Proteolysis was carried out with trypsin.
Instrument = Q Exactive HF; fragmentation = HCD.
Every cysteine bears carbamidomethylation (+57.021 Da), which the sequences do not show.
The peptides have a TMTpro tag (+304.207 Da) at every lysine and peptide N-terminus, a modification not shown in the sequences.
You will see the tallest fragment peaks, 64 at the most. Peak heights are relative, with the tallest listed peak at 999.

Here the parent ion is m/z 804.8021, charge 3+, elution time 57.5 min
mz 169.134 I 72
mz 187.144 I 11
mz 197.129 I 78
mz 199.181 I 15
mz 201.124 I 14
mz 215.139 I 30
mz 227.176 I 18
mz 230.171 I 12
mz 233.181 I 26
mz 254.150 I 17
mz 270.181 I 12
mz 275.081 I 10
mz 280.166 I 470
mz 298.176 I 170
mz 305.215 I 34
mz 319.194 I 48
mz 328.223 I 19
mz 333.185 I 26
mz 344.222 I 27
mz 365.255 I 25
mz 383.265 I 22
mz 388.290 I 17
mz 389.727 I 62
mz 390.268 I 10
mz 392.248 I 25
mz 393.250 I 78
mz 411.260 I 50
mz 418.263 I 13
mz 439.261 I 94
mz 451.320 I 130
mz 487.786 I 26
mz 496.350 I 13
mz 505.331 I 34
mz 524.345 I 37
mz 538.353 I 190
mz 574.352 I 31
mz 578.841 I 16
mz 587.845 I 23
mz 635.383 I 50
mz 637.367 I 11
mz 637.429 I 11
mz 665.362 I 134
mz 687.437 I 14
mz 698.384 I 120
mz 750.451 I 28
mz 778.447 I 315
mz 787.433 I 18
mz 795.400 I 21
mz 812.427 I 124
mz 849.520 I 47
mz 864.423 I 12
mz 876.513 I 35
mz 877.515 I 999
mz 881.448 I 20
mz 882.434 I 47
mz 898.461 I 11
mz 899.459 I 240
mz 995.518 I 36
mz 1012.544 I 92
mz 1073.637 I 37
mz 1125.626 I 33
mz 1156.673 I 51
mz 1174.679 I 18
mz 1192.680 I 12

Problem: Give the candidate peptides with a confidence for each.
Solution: SLCLVPVTLLLSNCSK (confidence 0.99)

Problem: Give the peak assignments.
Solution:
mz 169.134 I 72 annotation internal-VP-CO
mz 187.144 I 11 annotation internal-TL-CO
mz 197.129 I 78 annotation internal-VP
mz 199.181 I 15 annotation internal-LL-CO
mz 201.124 I 14 annotation internal-VT
mz 215.139 I 30 annotation internal-TL
mz 227.176 I 18 annotation internal-LL
mz 230.171 I 12 annotation ?
mz 233.181 I 26 annotation ?
mz 254.150 I 17 annotation ?
mz 270.181 I 12 annotation ?
mz 275.081 I 10 annotation internal-NC
mz 280.166 I 470 annotation internal-PVT-H2O
mz 298.176 I 170 annotation internal-PVT
mz 305.215 I 34 annotation tag ion
mz 319.194 I 48 annotation ?
mz 328.223 I 19 annotation internal-TLL
mz 333.185 I 26 annotation ?
mz 344.222 I 27 annotation ?
mz 365.255 I 25 annotation ?
mz 383.265 I 22 annotation ?
mz 388.290 I 17 annotation ?
mz 389.727 I 62 annotation ?
mz 390.268 I 10 annotation ?
mz 392.248 I 25 annotation b(1)
mz 393.250 I 78 annotation ?
mz 411.260 I 50 annotation internal-PVTL
mz 418.263 I 13 annotation ?
mz 439.261 I 94 annotation ?
mz 451.320 I 130 annotation y(1)
mz 487.786 I 26 annotation ?
mz 496.350 I 13 annotation ?
mz 505.331 I 34 annotation b(2)
mz 524.345 I 37 annotation internal-PVTLL
mz 538.353 I 190 annotation y(2)
mz 574.352 I 31 annotation ?
mz 578.841 I 16 annotation ?
mz 587.845 I 23 annotation ?
mz 635.383 I 50 annotation ?
mz 637.367 I 11 annotation a(3)
mz 637.429 I 11 annotation internal-PVTLLL
mz 665.362 I 134 annotation b(3)
mz 687.437 I 14 annotation ?
mz 698.384 I 120 annotation y(3)
mz 750.451 I 28 annotation a(4)
mz 778.447 I 315 annotation b(4)
mz 787.433 I 18 annotation ?
mz 795.400 I 21 annotation y(4)-NH3
mz 812.427 I 124 annotation y(4)
mz 849.520 I 47 annotation a(5)
mz 864.423 I 12 annotation ?
mz 876.513 I 35 annotation ?
mz 877.515 I 999 annotation b(5)
mz 881.448 I 20 annotation y(5)-H2O
mz 882.434 I 47 annotation y(5)-NH3
mz 898.461 I 11 annotation ?
mz 899.459 I 240 annotation y(5)
mz 995.518 I 36 annotation y(6)-NH3
mz 1012.544 I 92 annotation y(6)
mz 1073.637 I 37 annotation b(7)
mz 1125.626 I 33 annotation y(7)
mz 1156.673 I 51 annotation b(8)-H2O
mz 1174.679 I 18 annotation b(8)
mz 1192.680 I 12 annotation ?